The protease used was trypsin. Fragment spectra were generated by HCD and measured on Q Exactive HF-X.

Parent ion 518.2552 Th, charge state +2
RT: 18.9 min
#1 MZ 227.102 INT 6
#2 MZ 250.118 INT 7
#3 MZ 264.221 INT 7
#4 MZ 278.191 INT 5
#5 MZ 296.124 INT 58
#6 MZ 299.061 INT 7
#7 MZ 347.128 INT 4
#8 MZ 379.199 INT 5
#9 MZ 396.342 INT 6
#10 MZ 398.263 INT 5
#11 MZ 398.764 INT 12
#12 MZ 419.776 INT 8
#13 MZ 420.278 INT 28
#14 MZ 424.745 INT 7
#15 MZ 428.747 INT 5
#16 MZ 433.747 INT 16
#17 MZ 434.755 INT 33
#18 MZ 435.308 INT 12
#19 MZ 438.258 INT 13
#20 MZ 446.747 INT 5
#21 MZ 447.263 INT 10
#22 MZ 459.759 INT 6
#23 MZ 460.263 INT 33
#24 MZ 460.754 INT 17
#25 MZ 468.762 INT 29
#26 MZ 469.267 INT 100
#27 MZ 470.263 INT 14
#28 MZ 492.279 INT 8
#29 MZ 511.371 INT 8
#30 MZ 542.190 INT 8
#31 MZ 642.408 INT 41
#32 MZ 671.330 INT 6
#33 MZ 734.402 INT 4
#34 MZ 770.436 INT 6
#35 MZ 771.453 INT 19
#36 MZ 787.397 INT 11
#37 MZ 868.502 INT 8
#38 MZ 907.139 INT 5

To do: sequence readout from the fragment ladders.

The uncharged mass of the precursor at m/z 518.2552 (2+) is 1034.496 Da.

y series, read from the C-terminus, starting from water plus a proton (19.018):
y? 264.221: +245.203 = a gap of unknown composition
y? 396.342: +132.121 = K(+4.03)
y? 511.371: +115.029 = D
y? 642.408: +131.037 = M
y? 771.453: +129.045 = E
y? 868.502: +97.049 = P
MH+ exceeds the last y ion by 167.00, corresponding to S(+79.97)

Partial sequence: S[+79.9663]PEMDK[+4.0251]{245.203}.

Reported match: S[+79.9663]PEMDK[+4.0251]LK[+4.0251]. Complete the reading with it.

245.203: LK[+4.0251], 245.204 by calculation
The peptide's calculated mass is 1034.496 Da.

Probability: 0.99
Assigned peaks:
mz,ion
264.22,y(2) +LK[+4.0251]
396.34,y(3) +K[+4.0251]
511.37,y(4) +D
642.41,y(5) +M
771.45,y(6) +E
868.50,y(7) +P
434.76,y(7)(2+)
296.12,b(3)-H3PO4
542.19,b(5)-H3PO4
787.40,b(7)-H3PO4
469.27,prec-H3PO4(2+)
227.10,internal PE
492.28,internal MDK[+4.0251]L